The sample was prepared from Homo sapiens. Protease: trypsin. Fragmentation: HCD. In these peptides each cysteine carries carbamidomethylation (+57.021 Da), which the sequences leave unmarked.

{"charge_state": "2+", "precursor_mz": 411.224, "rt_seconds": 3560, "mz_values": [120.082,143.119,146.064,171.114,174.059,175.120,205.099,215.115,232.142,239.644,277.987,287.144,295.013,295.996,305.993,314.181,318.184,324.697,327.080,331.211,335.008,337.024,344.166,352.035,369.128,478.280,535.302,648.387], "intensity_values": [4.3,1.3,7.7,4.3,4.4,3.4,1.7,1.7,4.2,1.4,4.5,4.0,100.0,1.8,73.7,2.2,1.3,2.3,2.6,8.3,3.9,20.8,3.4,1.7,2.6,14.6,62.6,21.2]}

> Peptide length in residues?
7 residues long.

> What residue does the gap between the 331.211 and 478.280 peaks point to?
The gap comes to 147.069. The residue that fits is phenylalanine (F), residue mass 147.068.

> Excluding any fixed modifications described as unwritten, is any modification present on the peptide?
Yep: acetylation on the N-terminus.

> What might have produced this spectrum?
1) [Acetyl]-MLGFVGR	0.99

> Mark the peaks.
ion	m/z
imm F	120.082
a1	146.064
b1	174.059
y1	175.120
y2-NH3	215.115
y2	232.142
y4^2+	239.644
b2	287.144
y3-NH3	314.181
internal-LGF	318.184
y6^2+	324.697
y3	331.211
b3	344.166
y4	478.280
y5	535.302
y6	648.387